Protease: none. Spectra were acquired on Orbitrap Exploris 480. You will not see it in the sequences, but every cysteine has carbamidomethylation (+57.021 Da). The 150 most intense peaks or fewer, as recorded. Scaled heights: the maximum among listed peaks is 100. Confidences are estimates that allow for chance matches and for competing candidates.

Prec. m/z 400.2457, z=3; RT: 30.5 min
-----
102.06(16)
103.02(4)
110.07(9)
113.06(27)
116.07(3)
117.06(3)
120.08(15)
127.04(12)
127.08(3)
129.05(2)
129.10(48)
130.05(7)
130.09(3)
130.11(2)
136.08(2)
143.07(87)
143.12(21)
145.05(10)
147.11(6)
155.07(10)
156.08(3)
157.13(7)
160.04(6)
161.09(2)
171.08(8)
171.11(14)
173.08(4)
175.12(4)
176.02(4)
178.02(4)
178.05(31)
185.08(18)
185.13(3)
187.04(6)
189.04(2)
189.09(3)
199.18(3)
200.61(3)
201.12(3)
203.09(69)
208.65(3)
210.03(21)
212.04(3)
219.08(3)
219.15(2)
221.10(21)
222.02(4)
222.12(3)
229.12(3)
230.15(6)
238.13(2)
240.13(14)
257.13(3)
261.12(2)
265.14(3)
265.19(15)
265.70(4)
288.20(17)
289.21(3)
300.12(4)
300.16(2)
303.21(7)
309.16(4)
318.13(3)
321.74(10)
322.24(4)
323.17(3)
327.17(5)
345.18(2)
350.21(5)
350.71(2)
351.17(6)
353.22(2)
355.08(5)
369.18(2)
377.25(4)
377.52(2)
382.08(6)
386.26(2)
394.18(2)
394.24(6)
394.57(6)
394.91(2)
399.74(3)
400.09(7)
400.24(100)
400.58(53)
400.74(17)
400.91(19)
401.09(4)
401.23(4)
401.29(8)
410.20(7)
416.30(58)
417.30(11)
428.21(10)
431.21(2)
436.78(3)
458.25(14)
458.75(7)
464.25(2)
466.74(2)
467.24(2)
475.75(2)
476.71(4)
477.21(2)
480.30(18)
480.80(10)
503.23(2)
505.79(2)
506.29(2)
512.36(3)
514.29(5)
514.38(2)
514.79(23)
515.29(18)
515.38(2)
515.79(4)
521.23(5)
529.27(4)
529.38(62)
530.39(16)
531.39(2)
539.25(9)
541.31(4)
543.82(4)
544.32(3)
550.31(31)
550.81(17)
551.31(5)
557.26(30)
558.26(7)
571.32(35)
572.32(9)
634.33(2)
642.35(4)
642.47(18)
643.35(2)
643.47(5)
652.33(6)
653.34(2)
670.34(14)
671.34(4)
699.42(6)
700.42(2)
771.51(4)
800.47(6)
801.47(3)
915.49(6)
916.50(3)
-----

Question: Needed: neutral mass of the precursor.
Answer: 1197.715 Da, calculated as (m/z − 1.00728) × 3.

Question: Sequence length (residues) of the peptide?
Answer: It has 10 residues.

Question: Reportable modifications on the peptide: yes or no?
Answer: Yes - cyclisation to pyroglutamate on the N-terminus.

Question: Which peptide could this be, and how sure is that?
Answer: (pyro)-QKSTELLIRK (firm)

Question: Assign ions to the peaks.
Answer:
400.24  precursor+++
529.38  y_4+
416.30  y_3+
400.58  precursor+++ iso1
129.10  y_1-H2O+
557.26  b_5+
400.91  precursor+++ iso2
642.47  y_5+
480.30  y_8++
530.39  y_4+ iso1
102.06  imm. E
265.19  y_4++
670.34  b_6+
240.13  b_2+
417.30  y_3+ iso1
428.21  b_4+
321.74  y_5++
480.80  y_8++ iso1
539.25  b_5-H2O+
303.21  y_2+
558.26  b_5+ iso1
410.20  b_4-H2O+
394.57  precursor-H2O+++ iso1
147.11  y_1+
652.33  b_6-H2O+
394.24  precursor-H2O+++
327.17  b_3+
643.47  y_5+ iso1
671.34  b_6+ iso1
322.24  y_5++ iso1
265.70  y_4++ iso1
771.51  y_6+
377.25  y_6-H2O++
300.12  int STE-H2O
642.35  a_6+
309.16  b_3-H2O+
222.12  b_2-H2O+
318.13  int STE
208.65  y_3++
436.78  y_7++
130.09  y_1-NH3+
512.36  y_4-NH3+
130.11  y_1-H2O+ iso1
431.21  int STEL
386.26  y_6++
643.35  a_6+ iso1
394.91  precursor-H2O+++ iso2

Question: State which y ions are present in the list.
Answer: y1, y2, y3, y4, y5, y6, y7 and y8.

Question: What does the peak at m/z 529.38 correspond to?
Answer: The ion at m/z 529.38 is y_4+, corresponding to the last 4 residues (LIRK), charge 1+.